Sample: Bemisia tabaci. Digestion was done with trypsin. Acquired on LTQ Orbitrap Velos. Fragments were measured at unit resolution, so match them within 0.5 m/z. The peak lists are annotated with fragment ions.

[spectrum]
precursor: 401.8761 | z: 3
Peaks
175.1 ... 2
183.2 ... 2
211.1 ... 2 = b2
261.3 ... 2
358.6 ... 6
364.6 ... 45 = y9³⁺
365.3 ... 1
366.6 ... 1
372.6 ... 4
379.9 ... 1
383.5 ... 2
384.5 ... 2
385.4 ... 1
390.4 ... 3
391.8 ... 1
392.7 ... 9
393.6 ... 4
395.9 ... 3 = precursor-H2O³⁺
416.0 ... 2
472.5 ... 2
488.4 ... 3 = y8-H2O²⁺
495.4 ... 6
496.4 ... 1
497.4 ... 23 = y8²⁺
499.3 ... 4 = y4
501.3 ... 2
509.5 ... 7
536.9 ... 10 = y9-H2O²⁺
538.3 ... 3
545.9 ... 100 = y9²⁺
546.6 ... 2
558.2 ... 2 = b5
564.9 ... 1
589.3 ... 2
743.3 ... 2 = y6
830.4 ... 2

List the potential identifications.
IPYSPFTHNK
How sure: firm
Other contenders: n/a

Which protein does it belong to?
Probable NADH dehydrogenase [ubiquinone] iron-sulfur protein 7, mitochondrial (BEMITA_LOCUS12475, A0A9P0F8T2), residues 64 to 73.

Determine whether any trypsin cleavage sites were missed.
Zero missed sites.